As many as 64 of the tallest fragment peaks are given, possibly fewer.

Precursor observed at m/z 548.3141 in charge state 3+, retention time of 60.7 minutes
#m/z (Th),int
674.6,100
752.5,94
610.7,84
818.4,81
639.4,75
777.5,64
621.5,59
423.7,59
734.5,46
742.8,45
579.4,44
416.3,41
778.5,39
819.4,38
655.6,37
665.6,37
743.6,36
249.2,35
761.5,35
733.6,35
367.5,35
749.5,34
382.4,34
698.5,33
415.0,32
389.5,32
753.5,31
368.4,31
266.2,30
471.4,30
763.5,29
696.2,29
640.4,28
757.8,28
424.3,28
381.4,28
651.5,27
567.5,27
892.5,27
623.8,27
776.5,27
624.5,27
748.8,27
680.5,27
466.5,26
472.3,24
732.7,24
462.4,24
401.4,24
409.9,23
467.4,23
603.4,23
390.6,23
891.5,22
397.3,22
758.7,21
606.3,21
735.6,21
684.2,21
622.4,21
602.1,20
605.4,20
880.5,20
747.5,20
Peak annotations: y3 397.3 | y5 639.4 | y6 752.5 | y7 880.5 | y10++ 610.7 | y11++ 674.6 | y12++ 742.8 | b4 424.3 | b7 763.5 | b7++ 382.4 | b8 891.5 | b10++ 567.5 | b11++ 623.8 | b12++ 680.5 | b13++ 748.8 | y2-H2O 266.2 | y5 13C 640.4 | y6 13C 753.5
Interpretation: ASHKPEIQIELLHK
Probability: 99%
Calculated monoisotopic mass: 1641.9202 Da
Error: +0.1 ppm
Share of listed intensity explained: 34%
Backbone bonds with an ion: 10 of 13
Protein match: SohB protein, peptidase U7 family (sohB, Q6ML34)
Location: 35-48

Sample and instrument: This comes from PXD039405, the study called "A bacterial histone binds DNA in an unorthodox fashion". Experimental condition: organism: Bdellovibrio bacteriovorus; material: cells; extract: sucrose gradient top fraction (soluble cytosolic proteins); method: LTQ Orbitrap Velos, CID, 120 min stepped gradient. The digestion used trypsin. The data were collected using CID fragmentation. Fragment masses are of low resolution, good to about 0.5 m/z.